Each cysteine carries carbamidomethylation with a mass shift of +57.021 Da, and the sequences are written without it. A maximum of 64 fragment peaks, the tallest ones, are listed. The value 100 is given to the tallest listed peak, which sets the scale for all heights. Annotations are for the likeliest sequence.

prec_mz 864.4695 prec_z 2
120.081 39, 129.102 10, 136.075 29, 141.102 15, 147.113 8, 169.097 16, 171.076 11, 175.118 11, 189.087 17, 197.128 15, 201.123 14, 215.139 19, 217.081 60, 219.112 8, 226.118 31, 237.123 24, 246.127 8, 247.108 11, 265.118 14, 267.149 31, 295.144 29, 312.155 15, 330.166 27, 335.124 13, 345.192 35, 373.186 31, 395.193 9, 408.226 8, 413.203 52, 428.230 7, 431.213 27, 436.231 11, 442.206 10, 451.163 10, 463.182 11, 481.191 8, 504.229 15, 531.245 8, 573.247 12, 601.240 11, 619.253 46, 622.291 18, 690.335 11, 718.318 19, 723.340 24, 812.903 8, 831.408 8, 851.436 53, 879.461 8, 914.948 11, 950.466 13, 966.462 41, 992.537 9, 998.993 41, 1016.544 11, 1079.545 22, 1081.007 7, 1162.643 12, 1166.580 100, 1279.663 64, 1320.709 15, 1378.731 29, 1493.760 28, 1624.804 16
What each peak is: y1 +K (147.113) | y7 (879.461) | y8 +I (992.537) | y10 +GL (1162.643) | b2 +FF (295.144) | b3 +L (408.226) | b12 (1320.709) | y1-H2O (129.102) | a2 (267.149) | immonium F (120.081)
Best match: FFLSAGLIDKIDNFK
Estimated probability: 90%
Alternative assignments: -
Modified residues: none
Mass error: -2.9 ppm
Share of listed intensity explained: 13%
Bond coverage: 7 of 14
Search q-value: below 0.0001
Protein match: Transmembrane protein 43 (Tmem43, Q9DBS1)
Position in protein: 190-204
Species: Mus musculus
Precursor neutral mass: 1726.924 Da
Stretches of unproven order: S4-A5, G6-L7, D9-D12, N13-F14
Likely co-fragmented peptide: TDITYPAGFMDVISIDKTGENFR (3+), giving y1 (175.118) | b2 (217.081) | b3 (330.166) | b4 (431.213) | y3 (436.231) | y5 (622.291) | y6 (723.340) | y7 (851.436) | y8 (966.462) | y9 (1079.545) | y10 (1166.580) | y11 (1279.663) | y12 (1378.731) | y13 (1493.760) | y14 (1624.804)

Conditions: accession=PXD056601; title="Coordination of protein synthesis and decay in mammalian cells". The sample derives from Mus musculus. The digest was prepared with trypsin. Measured on Orbitrap Exploris 480 (HCD).